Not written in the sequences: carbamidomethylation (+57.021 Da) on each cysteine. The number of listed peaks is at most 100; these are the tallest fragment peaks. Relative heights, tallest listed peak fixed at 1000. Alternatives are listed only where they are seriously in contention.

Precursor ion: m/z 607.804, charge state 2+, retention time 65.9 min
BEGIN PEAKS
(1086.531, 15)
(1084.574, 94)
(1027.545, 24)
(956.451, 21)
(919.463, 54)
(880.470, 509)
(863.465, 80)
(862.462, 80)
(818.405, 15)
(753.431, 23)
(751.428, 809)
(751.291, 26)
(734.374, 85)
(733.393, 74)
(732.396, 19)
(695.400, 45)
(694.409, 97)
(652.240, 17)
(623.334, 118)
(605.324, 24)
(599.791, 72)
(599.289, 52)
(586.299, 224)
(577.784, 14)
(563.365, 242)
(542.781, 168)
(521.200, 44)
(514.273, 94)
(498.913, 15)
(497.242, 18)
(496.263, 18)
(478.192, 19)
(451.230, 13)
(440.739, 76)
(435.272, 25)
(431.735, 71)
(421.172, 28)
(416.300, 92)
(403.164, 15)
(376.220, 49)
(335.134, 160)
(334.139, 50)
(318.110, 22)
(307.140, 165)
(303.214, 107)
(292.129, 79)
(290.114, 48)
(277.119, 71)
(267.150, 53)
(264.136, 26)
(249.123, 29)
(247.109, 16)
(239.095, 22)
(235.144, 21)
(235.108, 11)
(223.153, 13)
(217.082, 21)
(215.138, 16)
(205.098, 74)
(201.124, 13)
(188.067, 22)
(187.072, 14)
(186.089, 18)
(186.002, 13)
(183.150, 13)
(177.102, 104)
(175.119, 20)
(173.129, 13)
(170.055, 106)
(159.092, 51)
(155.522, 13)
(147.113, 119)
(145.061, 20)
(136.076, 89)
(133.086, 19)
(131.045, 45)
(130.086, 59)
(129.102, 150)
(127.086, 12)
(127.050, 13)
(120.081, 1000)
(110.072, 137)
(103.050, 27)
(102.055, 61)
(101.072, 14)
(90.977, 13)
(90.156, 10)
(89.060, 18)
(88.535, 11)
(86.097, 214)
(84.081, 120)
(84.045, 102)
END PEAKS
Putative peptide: [Carbamyl]-SGFEGMFIRK
P(correct): 99%
Calculated monoisotopic mass: 1213.5914 Da; Share of listed intensity explained: 76%; Bond coverage: 9 of 9; Protein match: E3 SUMO-protein ligase RanBP2 (RANBP2, P49792); Organism: Homo sapiens
Assignments:
120.081: imm F
751.428: y6
880.470: y7
563.365: y4
86.097: imm L/I
542.781: y9²⁺
307.140: a3
335.134: b3
129.102: y1-H2O
84.081: imm K-NH3
147.113: y1
303.214: y2
170.055: b2-H2O
177.102: int GF-CO
84.045: imm E-H2O
694.409: y5
514.273: y8²⁺
1084.574: y9
416.300: y3
863.465: y7-H2O iso1
862.462: y7-H2O
440.739: y7²⁺
205.098: int GF
599.791: precursor-NH3²⁺ iso1
431.735: y7-H2O²⁺
277.119: int FE
102.055: imm E
130.086: y1-NH3
599.289: precursor-NH3²⁺
334.139: int GFE
376.220: y6²⁺
131.045: b1
521.200: b5
249.123: int FE-CO
103.050: a1
1027.545: y8
188.067: b2
318.110: int EGM
652.240: b6
187.072: int EG

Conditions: In terms of species, the sample is from Homo sapiens. Experimental condition: strain: U2OS; treatment: hydroxyurea; time: 2 h; extract: His10-SUMO-2 conjugate purification (denaturing). The protease here was trypsin. Peptide fragmentation: HCD.